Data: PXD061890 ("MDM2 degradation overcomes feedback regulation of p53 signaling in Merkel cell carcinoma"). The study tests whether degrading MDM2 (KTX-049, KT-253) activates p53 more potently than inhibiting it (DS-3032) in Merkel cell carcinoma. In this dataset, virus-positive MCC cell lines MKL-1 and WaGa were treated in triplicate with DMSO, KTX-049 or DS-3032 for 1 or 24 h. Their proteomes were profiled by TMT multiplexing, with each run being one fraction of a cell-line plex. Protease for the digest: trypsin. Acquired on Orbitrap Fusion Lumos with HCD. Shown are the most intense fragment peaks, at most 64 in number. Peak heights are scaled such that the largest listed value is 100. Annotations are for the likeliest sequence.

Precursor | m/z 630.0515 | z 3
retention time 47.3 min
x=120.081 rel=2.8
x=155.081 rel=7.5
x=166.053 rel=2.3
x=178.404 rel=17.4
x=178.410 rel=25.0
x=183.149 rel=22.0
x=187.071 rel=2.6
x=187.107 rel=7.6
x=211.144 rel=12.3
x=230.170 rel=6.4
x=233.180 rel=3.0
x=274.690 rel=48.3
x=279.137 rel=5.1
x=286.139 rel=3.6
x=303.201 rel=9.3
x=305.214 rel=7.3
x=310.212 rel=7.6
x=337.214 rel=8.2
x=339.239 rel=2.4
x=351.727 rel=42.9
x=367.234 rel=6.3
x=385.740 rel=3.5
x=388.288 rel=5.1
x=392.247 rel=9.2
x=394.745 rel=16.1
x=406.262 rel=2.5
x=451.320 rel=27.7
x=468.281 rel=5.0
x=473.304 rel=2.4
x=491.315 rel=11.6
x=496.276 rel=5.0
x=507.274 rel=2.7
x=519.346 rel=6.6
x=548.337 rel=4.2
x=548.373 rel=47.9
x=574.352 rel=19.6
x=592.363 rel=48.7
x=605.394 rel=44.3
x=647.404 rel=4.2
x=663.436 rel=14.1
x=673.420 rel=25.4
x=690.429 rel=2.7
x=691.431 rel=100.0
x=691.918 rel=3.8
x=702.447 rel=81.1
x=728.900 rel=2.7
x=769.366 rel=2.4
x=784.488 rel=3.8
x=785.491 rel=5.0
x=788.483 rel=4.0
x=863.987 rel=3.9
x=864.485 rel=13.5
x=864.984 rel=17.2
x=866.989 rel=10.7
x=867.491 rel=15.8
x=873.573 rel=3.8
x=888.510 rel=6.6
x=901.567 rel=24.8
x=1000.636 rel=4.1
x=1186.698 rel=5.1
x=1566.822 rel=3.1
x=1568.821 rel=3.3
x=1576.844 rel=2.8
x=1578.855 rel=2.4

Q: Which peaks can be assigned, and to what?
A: 451.320: y1; 548.373: y2; 274.690: y2++; 605.394: y3; 303.201: y3++; 702.447: y4; 351.727: y4++; 888.510: y6; 392.247: b1; 491.315: b2; 592.363: b3; 691.431: b4; 788.483: b5; 901.567: b6; 1000.636: b7; 1186.698: b9; 473.304: b2-H2O; 574.352: b3-H2O; 673.420: b4-H2O; 663.436: a4; 873.573: a6; 155.081: internal-PG; 183.149: internal-PL-CO; 187.071: internal-GE; 211.144: internal-PL; 286.139: internal-VGE; 310.212: internal-VPL; 367.234: internal-PLVG; 496.276: internal-PLVGE; 305.214: intact tag

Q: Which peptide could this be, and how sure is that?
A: {"(tmtpro)-SVTVPLVGEPGPK(tmtpro)": "99%"}